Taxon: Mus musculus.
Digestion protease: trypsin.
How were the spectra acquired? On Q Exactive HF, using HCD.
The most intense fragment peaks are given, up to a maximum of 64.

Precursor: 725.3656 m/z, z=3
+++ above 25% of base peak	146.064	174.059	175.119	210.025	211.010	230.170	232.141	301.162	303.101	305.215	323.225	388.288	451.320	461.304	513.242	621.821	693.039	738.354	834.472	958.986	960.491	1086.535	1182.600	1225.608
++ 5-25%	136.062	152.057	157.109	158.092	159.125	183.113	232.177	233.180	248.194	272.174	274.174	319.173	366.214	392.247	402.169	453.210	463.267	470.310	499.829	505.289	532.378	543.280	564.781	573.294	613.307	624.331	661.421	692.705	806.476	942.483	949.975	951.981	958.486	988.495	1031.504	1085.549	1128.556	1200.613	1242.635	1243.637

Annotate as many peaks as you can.
y1 175.119, y2 232.141, b1 174.059, b2 303.101, b3 402.169, b4 834.472, y1-H2O 157.109, y1-NH3 158.092, y3-H3PO4 301.162, y5-H3PO4 513.242, y7-H3PO4 738.354, y11-H3PO4(2+) 573.294, y12-H3PO4 1242.635, y12-H3PO4(2+) 621.821, a1 146.064, a4 806.476, precursor-H3PO4(3+) 692.705, PPPGR internal 505.289, EVK[+304.2071] internal 661.421, cleaved tag 305.215, y12-H3PO4+i 1243.637

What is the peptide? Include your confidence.
[+42.0106]-MEVK[+304.2071]PPPGRPQPDS[+79.9663]GR
How sure: very high, 99%

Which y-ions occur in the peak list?
y1 and y2.

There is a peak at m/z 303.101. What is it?
m/z 303.101 corresponds to b2, i.e. the first 2 residues (ME), charge 1+.

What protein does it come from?
Heterogeneous nuclear ribonucleoprotein A3 (Hnrnpa3, Q8BG05), residues 1 to 16.